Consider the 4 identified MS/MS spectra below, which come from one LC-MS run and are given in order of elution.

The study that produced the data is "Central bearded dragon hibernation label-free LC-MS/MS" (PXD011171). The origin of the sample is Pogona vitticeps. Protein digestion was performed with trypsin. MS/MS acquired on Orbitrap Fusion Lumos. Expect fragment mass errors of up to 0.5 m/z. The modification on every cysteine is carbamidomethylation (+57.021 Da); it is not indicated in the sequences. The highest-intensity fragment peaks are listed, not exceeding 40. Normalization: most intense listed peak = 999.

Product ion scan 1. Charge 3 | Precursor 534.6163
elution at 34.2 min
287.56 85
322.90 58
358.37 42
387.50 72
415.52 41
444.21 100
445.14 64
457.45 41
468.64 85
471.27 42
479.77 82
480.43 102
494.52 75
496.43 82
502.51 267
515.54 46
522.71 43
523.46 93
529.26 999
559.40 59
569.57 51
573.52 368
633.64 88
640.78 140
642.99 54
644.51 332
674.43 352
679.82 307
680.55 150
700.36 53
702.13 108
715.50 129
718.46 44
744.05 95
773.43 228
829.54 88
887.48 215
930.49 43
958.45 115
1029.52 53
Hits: {"SRSDIDVNAAAGAKAR": "99%"}
PTMs: none
Matched intensity: 55%
Bond coverage: 8 of 15
Protein match: CLIP-associating protein 2 isoform X1 (CLASP2, A0ABM5GQP6)
Protein positions: 599-614
Neutral mass: 1600.827 Da
Assignments:
- 287.56: y6^2+
- 322.90: y7^2+
- 358.37: y8^2+
- 387.50: b7^2+
- 415.52: y9^2+
- 444.21: b8^2+
- 479.77: b9^2+
- 502.51: y5
- 515.54: b10^2+
- 559.40: b5
- 573.52: y6
- 644.51: y7
- 674.43: b6
- 679.82: y14^2+
- 715.50: y8
- 773.43: b7
- 829.54: y9
- 887.48: b8
- 958.45: b9
- 1029.52: b10

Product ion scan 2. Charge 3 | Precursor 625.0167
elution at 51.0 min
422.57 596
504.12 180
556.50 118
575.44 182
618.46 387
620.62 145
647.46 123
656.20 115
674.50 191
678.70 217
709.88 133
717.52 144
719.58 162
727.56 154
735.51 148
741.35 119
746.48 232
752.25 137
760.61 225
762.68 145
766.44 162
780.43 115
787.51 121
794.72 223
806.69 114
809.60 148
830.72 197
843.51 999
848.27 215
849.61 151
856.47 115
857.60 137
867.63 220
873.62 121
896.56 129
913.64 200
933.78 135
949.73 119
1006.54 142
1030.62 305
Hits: {"DKKLAPITYPQGLAMAR": "90%"}
PTMs: none
Matched intensity: 43%
Bond coverage: 5 of 16
Protein match: Ras-related C3 botulinum toxin substrate 3 (RAC3, A0ABM5FMW3)
Protein positions: 131-147
Neutral mass: 1872.028 Da
Assignments:
- 422.57: y8^2+
- 504.12: y9^2+
- 618.46: y6
- 746.48: y7
- 766.44: b7
- 843.51: y8
- 849.61: b8-18
- 867.63: b8
- 1006.54: y9
- 1030.62: b9

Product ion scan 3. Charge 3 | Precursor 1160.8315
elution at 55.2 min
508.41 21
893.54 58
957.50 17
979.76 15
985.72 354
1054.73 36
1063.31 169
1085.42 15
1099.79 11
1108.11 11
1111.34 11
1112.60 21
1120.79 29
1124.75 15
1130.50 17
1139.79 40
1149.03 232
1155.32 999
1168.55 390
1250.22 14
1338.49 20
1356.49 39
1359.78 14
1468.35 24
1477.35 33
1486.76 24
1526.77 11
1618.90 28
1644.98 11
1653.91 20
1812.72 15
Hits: {"QVGQDGCGYFEDRRPSANCDPYAVTEAMMR": "90%"}
PTMs: only the fixed ones
Matched intensity: 27%
Bond coverage: 6 of 29
Protein match: Glutamine synthetase (LOC110087437, A0A6J0UVP6)
Protein positions: 328-357
Neutral mass: 3479.473 Da
Assignments:
- 508.41: y4
- 1063.31: y18^2+
- 1120.79: y19^2+
- 1168.55: y10
- 1338.49: b12-18
- 1356.49: b12
- 1468.35: y25-18^2+
- 1477.35: y25^2+
- 1812.72: y16

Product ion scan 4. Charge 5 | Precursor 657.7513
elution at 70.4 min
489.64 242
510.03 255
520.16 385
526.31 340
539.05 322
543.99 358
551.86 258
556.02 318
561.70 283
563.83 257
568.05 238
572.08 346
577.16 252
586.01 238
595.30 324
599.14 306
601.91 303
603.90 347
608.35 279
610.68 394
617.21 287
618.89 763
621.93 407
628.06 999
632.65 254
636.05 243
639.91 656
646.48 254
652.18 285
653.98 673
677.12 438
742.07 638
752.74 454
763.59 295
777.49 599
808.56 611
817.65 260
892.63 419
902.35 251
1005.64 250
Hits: {"GSRAHVTLGCASGVEAVQTGIDLLEFVKLEK": "90%"}
PTMs: only the fixed ones
Matched intensity: 31%
Bond coverage: 8 of 30
Protein match: 2',3'-cyclic-nucleotide 3'-phosphodiesterase (CNP, A0A6J0V362)
Protein positions: 368-398
Neutral mass: 3283.720 Da
Assignments:
- 551.86: b17^3+
- 556.02: b11^2+
- 601.91: y16^3+
- 608.35: b6
- 628.06: b13^2+ or b19^3+
- 742.07: b15^2+
- 763.59: y6
- 777.49: b16^2+
- 892.63: y7
- 902.35: y16^2+
- 1005.64: y8